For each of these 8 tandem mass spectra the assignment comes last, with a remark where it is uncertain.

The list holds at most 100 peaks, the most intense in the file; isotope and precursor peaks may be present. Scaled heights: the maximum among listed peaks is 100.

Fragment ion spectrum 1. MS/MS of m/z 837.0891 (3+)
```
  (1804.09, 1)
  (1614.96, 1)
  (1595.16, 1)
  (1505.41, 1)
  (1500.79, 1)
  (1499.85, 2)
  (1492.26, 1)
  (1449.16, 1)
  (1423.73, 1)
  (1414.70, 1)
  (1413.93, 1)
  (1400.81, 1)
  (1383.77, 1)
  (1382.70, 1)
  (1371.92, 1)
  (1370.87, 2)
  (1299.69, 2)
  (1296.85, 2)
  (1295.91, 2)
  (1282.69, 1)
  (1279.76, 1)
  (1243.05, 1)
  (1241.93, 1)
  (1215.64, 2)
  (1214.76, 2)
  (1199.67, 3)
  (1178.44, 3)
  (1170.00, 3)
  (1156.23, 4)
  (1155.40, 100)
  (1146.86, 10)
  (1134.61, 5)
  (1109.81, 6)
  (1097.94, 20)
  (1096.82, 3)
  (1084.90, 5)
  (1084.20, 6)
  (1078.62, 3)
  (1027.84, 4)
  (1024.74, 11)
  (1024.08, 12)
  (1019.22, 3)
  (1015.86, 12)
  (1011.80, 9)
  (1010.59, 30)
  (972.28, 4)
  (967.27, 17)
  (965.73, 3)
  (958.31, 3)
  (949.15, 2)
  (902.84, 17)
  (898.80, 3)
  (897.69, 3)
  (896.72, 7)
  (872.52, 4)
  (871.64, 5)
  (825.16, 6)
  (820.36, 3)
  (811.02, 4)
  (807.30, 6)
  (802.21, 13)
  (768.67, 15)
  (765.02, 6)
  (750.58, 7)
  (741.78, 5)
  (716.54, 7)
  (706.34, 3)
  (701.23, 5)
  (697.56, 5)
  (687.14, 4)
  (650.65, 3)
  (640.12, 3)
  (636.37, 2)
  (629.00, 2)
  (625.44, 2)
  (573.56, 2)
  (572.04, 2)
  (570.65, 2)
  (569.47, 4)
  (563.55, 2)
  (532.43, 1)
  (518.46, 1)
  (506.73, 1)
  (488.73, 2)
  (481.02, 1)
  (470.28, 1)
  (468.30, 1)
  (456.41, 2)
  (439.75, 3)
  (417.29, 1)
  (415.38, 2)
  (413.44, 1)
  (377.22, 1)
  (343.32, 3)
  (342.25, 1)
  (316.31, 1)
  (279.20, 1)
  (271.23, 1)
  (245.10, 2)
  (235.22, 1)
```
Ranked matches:
1. SIDFNEEDQK(+8)WVNQAQLLTSK(+8) | secure
Mods: a heavy SILAC label on K10 and a heavy SILAC label on K21 | Molecular formula: C97[13C]12H169N25[15N]4O38 | Backbone bonds with an ion: 17 of 20 | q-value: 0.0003 | From protein: Ribosome-binding ATPase YchF (ychF, A0A0H3K6X1) | Order taken from the database: S1-I2, E7-Q9
Matched peaks: y(3)+ 343.32 | y(4)+ 456.41 | y(5)+ 569.47 | y(5)+ isotope 570.65 | y(6)+ 697.56 | b(11)++ 701.23 | b(6)+ 706.34 | y(12)++ 716.54 | y(7)+ 768.67 | y(20)-H2O+++ 802.21 | b(14)++ 871.64 | y(8)+ 896.72 | y(8)+ isotope 897.69 | y(15)++ 902.84 | y(16)-H2O++ 958.31 | y(16)++ 967.27 | y(9)+ 1010.59 | y(17)++ 1024.08 | b(17)++ 1027.84 | b(9)+ 1078.62 | b(18)++ 1084.20 | y(18)++ 1097.94 | y(10)+ 1109.81 | b(19)++ 1134.61 | y(19)++ 1155.40 | b(20)++ 1178.44 | y(11)+ 1295.91 | b(12)+ 1499.85 | b(12)+ isotope 1500.79 | y(15)+ 1804.09

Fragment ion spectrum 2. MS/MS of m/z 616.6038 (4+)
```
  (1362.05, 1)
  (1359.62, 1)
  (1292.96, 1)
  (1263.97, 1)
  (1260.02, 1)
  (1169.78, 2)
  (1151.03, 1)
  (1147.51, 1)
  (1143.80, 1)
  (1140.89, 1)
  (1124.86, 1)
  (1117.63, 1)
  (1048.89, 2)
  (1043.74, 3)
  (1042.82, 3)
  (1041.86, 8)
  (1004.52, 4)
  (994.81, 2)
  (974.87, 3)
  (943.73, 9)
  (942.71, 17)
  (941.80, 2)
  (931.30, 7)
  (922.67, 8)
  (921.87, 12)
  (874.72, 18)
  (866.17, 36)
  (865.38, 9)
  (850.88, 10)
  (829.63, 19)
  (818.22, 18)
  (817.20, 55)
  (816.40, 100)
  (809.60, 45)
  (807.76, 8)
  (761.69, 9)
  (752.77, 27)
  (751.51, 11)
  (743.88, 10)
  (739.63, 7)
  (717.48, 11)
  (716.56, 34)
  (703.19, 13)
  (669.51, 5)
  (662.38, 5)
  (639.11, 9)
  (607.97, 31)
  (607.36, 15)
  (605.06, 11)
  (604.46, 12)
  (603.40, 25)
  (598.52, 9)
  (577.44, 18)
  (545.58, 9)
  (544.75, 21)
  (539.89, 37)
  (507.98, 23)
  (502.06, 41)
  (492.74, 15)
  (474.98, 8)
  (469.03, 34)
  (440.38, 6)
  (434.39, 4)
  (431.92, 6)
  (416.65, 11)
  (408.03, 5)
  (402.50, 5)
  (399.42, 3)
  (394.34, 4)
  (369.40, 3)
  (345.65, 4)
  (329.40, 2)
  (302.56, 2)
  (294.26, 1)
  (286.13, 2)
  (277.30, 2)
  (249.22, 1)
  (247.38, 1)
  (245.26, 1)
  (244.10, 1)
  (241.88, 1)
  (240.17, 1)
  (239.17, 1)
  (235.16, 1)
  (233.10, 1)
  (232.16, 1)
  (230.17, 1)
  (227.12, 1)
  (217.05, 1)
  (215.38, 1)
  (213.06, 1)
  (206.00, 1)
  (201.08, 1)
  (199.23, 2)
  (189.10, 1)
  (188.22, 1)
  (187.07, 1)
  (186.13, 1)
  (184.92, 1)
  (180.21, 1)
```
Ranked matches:
1. QDQNK(+8)PLPVEHQVLIIYALTK(+8) | secure
Mods: a heavy SILAC label on K5 and a heavy SILAC label on K21 | Molecular formula: C100[13C]12H183N25[15N]4O32 | Backbone bonds with an ion: 9 of 20 | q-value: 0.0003 | From protein: ATP synthase subunit alpha (atpA, A6QIU9) | Order taken from the database: Q1-K5, P6-L7, P8-Q12, L19-K21
Matched peaks: y(3)+ 369.40 | b(7)++ 416.65 | y(4)+ 440.38 | y(14)+++ 544.75 | y(5)+ 603.40 | y(5)+ isotope 604.46 | b(11)-H2O++ 639.11 | b(12)-H2O++ 703.19 | y(6)+ 716.56 | y(6)+ isotope 717.48 | b(13)-H2O++ 752.77 | b(13)++ 761.69 | y(14)-H2O++ 807.76 | y(14)++ 816.40 | y(7)+ 829.63 | b(15)++ 874.72 | y(16)++ 921.87 | b(16)++ 931.30 | y(8)+ 942.71 | y(8)+ isotope 943.73 | y(9)+ 1041.86 | y(9)+ isotope 1042.82

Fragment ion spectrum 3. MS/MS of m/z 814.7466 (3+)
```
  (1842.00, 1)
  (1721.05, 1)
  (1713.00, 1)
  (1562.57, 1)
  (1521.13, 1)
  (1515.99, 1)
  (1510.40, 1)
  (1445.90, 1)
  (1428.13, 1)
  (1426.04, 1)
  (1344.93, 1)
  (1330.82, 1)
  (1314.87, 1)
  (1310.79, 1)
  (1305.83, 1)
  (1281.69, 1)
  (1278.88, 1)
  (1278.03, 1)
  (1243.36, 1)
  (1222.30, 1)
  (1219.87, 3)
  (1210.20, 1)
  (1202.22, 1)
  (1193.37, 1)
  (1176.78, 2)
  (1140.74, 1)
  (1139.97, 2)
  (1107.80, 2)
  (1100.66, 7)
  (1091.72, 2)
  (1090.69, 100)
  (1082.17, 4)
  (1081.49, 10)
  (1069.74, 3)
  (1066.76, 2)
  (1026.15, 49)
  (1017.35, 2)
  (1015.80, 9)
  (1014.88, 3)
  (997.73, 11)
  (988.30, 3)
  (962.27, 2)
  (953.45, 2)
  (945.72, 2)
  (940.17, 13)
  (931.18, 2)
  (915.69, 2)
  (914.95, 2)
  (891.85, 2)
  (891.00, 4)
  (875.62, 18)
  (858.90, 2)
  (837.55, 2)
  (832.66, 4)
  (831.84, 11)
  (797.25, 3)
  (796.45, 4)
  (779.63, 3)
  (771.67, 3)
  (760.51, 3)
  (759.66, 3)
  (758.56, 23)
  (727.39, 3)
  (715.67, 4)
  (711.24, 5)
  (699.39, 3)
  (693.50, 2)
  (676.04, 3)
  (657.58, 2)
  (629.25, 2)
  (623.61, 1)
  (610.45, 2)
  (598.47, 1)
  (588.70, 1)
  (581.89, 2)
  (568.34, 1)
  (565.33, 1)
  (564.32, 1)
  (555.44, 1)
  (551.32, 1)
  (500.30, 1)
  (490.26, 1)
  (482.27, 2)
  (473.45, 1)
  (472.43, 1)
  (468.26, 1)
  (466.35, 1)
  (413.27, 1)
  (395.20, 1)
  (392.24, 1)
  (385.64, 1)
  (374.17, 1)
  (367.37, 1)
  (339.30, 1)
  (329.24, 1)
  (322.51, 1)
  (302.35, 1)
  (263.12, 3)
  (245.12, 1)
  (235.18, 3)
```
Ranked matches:
1. YVEGDESFPIESGIK(+8)DITDAIK(+8) | probable
Mods: a heavy SILAC label on K15 and a heavy SILAC label on K22 | Molecular formula: C96[13C]12H168N20[15N]4O39 | Backbone bonds with an ion: 8 of 21 | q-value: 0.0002 | From protein: Diaminopimelate decarboxylase (lysA, A0A0H3KCP4) | Order taken from the database: P9-K22
Matched peaks: a(2)+ 235.18 | b(2)+ 263.12 | y(20)+++ 727.39 | y(14)++ 758.56 | y(21)+++ 760.51 | y(15)++ 831.84 | y(16)++ 875.62 | y(17)++ 940.17 | y(18)++ 997.73 | y(9)-NH3+ 1015.80 | y(19)++ 1026.15 | y(20)-H2O++ 1081.49 | y(20)++ 1090.69

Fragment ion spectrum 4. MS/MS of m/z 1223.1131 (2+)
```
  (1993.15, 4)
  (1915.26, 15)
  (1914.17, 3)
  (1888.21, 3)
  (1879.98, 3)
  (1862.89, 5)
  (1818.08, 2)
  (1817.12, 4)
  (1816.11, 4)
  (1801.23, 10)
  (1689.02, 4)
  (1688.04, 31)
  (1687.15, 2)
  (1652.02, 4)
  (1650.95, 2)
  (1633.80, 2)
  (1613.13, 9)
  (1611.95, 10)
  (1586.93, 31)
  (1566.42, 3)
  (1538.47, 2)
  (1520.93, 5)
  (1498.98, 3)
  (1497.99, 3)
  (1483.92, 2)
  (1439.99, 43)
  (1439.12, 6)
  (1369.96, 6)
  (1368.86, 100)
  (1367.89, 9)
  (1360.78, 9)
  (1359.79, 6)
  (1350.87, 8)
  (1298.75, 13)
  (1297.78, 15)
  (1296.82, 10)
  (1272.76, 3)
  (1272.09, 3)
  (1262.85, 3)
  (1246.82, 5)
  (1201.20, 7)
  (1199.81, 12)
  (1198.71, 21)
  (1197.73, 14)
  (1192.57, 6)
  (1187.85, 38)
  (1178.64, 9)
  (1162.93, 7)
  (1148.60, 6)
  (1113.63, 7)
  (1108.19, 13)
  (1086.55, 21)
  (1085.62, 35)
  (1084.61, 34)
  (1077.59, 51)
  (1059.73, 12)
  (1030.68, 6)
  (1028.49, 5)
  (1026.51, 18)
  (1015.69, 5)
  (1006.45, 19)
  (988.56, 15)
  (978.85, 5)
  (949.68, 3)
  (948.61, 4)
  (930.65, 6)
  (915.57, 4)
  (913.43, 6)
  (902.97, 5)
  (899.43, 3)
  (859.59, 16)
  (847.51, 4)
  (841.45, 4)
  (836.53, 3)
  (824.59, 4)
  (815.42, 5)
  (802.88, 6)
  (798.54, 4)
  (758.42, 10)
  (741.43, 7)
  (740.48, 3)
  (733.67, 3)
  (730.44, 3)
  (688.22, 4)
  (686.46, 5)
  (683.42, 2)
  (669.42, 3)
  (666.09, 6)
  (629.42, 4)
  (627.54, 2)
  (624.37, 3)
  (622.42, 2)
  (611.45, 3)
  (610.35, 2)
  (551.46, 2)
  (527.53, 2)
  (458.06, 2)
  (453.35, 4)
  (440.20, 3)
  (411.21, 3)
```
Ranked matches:
1. TEYHNLTFAPAQFETEIVQAK(+8) | secure
Mods: a heavy SILAC label on K21 | Molecular formula: C105[13C]6H165N25[15N]2O35 | Backbone bonds with an ion: 11 of 20 | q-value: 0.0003 | From protein: Glucokinase (glk, A0A0H3K8S3) | Order taken from the database: T1-E2, P10-F13, E14-E16, V18-K21
Matched peaks: y(4)+ 453.35 | a(6)+ 730.44 | b(6)-H2O+ 740.48 | b(6)-NH3+ 741.43 | b(6)+ 758.42 | b(7)-H2O+ 841.45 | b(7)+ 859.59 | b(8)-H2O+ 988.56 | b(8)+ 1006.45 | y(18)++ 1026.51 | b(9)-H2O+ 1059.73 | b(9)+ 1077.59 | y(19)++ 1108.19 | y(12)-H2O+ 1350.87 | y(12)+ 1368.86 | y(12)+ isotope 1369.96 | y(13)+ 1439.99 | b(13)+ 1520.93 | y(14)+ 1586.93 | y(15)+ 1688.04 | y(15)+ isotope 1689.02 | y(16)+ 1801.23 | b(16)-NH3+ 1862.89 | b(16)+ 1879.98 | y(17)+ 1915.26 | b(17)+ 1993.15

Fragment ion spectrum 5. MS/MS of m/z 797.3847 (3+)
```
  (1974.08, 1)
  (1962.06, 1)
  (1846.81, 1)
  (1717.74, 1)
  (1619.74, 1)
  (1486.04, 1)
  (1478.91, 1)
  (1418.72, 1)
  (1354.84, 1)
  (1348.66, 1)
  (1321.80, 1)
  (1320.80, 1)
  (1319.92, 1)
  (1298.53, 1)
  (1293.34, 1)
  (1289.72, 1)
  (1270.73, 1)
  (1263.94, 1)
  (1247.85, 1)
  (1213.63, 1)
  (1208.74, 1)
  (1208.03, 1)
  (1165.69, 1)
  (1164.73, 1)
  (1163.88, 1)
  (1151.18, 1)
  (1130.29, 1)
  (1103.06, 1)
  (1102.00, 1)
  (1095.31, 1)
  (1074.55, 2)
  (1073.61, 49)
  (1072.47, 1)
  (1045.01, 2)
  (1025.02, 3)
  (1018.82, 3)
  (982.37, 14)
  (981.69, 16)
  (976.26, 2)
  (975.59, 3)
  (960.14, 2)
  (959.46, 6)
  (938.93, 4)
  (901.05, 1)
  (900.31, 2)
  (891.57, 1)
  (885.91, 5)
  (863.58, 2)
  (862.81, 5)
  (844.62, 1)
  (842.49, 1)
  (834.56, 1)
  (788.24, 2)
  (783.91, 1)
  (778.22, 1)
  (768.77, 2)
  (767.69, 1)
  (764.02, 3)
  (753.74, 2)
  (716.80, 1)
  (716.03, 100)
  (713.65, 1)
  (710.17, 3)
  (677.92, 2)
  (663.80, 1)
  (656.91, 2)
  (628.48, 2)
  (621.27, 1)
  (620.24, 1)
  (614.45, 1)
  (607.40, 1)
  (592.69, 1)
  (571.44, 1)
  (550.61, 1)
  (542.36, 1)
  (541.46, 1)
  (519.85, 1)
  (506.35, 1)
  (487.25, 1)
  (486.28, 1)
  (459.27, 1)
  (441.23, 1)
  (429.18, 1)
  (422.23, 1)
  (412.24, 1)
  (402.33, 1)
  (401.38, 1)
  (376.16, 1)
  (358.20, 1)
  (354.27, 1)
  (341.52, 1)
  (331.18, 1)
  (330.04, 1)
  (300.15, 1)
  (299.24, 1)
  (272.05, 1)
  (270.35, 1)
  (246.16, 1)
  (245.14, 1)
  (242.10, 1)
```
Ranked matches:
1. MLPMFSEELVNHAVSYLEDR(+10) | secure
Mods: a heavy SILAC label on R20 | Molecular formula: C99[13C]6H162N22[15N]4O33S2 | Backbone bonds with an ion: 6 of 19 | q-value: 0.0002 | From protein: Type II NADH:quinone oxidoreductase (SAV0941, Q99VE0) | Order taken from the database: S6-L17, E18-R20
Matched peaks: y(18)-H2O+++ 710.17 | y(18)+++ 716.03 | y(19)+++ 753.74 | y(15)++ 885.91 | y(16)++ 959.46 | b(17)++ 981.69 | y(17)++ 1025.02 | y(18)++ 1073.61

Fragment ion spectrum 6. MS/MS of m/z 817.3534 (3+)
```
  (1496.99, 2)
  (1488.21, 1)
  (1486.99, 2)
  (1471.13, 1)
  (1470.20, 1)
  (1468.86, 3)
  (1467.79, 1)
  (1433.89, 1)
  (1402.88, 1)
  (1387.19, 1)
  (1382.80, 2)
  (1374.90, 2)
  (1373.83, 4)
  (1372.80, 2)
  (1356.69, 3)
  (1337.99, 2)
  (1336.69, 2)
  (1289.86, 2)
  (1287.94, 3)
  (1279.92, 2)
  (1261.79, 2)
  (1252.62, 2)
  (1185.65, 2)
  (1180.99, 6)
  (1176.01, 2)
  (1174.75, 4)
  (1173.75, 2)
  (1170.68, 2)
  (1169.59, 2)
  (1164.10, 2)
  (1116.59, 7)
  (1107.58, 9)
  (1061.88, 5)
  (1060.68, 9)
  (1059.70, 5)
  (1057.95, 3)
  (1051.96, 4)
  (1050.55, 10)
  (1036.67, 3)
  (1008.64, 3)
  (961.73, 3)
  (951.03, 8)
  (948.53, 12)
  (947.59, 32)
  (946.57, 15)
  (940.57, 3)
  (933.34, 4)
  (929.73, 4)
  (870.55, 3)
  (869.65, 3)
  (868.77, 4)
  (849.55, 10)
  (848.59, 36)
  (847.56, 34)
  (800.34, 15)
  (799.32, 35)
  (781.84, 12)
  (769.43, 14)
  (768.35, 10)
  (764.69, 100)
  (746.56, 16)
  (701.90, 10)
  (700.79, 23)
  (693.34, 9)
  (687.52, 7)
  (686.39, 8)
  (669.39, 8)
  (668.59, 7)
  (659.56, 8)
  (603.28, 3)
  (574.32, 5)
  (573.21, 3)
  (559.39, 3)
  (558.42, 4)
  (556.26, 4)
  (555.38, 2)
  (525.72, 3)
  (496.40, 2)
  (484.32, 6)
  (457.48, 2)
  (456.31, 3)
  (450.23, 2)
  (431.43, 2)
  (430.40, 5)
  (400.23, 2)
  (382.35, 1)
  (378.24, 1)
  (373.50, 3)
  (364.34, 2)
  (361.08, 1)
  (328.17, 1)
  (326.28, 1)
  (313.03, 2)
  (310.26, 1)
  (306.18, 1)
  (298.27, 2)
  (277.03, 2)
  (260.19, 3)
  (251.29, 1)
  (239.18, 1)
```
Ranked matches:
1. VYDETDEVVPDK(+8)NATSEDSEEA | favoured
Matched peaks: y(13)++ 700.79 | b(8)-H2O+ 933.34 | b(17)++ 951.03 | b(18)++ 1008.64 | b(9)+ 1050.55 | b(19)++ 1051.96 | b(20)-H2O++ 1107.58 | b(20)++ 1116.59 | y(21)++ 1176.01 | b(21)++ 1180.99

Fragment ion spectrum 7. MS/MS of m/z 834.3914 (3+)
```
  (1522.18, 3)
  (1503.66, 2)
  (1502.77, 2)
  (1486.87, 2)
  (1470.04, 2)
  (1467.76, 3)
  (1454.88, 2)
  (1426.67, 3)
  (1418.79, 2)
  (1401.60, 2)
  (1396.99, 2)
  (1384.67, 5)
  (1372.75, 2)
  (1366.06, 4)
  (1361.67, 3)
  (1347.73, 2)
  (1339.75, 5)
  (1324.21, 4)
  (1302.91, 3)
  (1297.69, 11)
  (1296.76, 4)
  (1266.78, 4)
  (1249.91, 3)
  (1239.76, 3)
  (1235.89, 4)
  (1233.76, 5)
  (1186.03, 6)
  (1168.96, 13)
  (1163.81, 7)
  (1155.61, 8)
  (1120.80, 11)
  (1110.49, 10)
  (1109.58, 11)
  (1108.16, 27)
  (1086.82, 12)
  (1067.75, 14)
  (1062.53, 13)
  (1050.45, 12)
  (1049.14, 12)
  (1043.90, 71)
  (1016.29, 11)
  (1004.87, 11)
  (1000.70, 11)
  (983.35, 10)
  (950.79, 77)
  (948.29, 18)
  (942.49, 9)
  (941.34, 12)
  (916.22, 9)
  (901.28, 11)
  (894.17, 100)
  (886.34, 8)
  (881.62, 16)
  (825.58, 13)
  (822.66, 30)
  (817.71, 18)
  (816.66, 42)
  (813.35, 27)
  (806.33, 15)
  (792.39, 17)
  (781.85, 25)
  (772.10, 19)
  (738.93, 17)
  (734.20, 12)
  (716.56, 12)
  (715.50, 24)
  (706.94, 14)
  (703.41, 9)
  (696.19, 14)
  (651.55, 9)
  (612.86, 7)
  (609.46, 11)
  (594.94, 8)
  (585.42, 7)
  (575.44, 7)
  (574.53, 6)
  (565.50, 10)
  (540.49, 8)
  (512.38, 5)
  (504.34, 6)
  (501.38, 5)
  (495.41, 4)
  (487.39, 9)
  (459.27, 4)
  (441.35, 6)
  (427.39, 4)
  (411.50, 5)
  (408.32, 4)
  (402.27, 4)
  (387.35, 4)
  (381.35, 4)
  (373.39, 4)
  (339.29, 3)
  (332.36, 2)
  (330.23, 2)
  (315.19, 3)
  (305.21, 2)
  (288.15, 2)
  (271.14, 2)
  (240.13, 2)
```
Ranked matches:
1. SAEQWIDELQLESHPEGGFYR(+10) | favoured
Matched peaks: b(3)+ 288.15 | y(2)-H2O+ 330.23 | y(3)+ 495.41 | y(10)++ 594.94 | y(5)+ 609.46 | y(11)++ 651.55 | y(17)+++ 696.19 | y(12)++ or b(6)+ 715.50 | y(18)+++ 738.93 | y(13)++ 772.10 | y(19)+++ 781.85 | b(7)-NH3+ 813.35 | y(15)++ 894.17 | b(8)-H2O+ or y(16)-H2O++ 941.34 | y(16)++ 950.79 | y(17)++ 1043.90

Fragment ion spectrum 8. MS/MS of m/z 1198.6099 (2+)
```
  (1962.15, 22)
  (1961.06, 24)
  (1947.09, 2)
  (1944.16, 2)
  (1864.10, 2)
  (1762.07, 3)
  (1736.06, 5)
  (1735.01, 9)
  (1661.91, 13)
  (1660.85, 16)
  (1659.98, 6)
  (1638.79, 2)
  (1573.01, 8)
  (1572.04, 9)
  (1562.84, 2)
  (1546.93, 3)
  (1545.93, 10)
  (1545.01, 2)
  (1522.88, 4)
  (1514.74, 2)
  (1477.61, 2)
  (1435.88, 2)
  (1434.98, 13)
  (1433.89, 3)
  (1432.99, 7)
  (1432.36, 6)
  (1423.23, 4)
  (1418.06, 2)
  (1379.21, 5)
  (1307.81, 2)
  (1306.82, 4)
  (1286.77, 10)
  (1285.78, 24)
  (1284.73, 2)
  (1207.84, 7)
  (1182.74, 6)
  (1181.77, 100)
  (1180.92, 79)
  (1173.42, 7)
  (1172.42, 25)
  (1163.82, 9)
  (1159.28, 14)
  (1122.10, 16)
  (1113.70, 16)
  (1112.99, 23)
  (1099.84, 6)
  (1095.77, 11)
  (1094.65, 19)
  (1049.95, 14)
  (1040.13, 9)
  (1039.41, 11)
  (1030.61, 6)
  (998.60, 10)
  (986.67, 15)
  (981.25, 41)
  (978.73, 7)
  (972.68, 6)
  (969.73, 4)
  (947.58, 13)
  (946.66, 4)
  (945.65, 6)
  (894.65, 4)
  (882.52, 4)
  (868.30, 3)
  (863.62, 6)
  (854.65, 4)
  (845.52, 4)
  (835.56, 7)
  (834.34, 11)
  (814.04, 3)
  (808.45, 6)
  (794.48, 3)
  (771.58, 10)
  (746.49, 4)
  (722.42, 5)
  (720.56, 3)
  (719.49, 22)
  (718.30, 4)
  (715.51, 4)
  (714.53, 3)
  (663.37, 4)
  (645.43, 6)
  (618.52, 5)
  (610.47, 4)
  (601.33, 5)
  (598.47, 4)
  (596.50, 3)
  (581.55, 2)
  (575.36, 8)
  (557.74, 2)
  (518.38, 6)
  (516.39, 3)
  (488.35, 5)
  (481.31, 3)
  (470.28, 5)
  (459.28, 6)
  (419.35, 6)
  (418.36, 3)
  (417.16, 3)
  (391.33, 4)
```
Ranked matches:
1. QGIHPEYHQVIFLDTTTNFK(+8) | secure
Mods: a heavy SILAC label on K20 | Molecular formula: C104[13C]6H162N26[15N]2O32 | Backbone bonds with an ion: 13 of 19 | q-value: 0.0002 | From protein: Large ribosomal subunit protein bL31B (rpmE2, A6QIW4) | Order taken from the database: Q1-I3, T16-K20
Matched peaks: b(4)-NH3+ 419.35 | b(5)-NH3+ 516.39 | y(5)-NH3+ 601.33 | y(5)+ 618.52 | b(6)-NH3+ 645.43 | y(6)+ 719.49 | y(6)+ isotope 720.56 | b(7)-NH3+ 808.45 | y(7)+ 834.34 | y(8)+ 947.58 | y(16)++ 981.25 | y(17)++ 1049.95 | y(9)+ 1094.65 | y(9)+ isotope 1095.77 | y(10)+ 1207.84 | b(11)-H2O+ 1284.73 | b(11)-NH3+ 1285.78 | b(11)-NH3+ isotope 1286.77 | y(11)+ 1306.82 | y(11)+ isotope 1307.81 | y(12)+ 1434.98 | y(12)+ isotope 1435.88 | b(13)-H2O+ 1545.01 | b(13)-NH3+ 1545.93 | b(13)-NH3+ isotope 1546.93 | b(13)+ 1562.84 | y(13)+ 1572.04 | y(13)+ isotope 1573.01 | b(14)-H2O+ 1659.98 | b(14)-NH3+ 1660.85 | b(14)-NH3+ isotope 1661.91 | y(14)+ 1735.01 | y(14)+ isotope 1736.06 | y(15)+ 1864.10 | y(16)-NH3+ 1944.16 | y(16)+ 1961.06 | y(16)+ isotope 1962.15

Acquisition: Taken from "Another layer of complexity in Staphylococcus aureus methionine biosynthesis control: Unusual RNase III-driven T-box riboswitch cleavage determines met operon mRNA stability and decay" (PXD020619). Taxon: Staphylococcus aureus subsp. aureus str. Newman. The proteins were cleaved with trypsin. Low-resolution MS/MS; allow 0.5 m/z on fragment masses.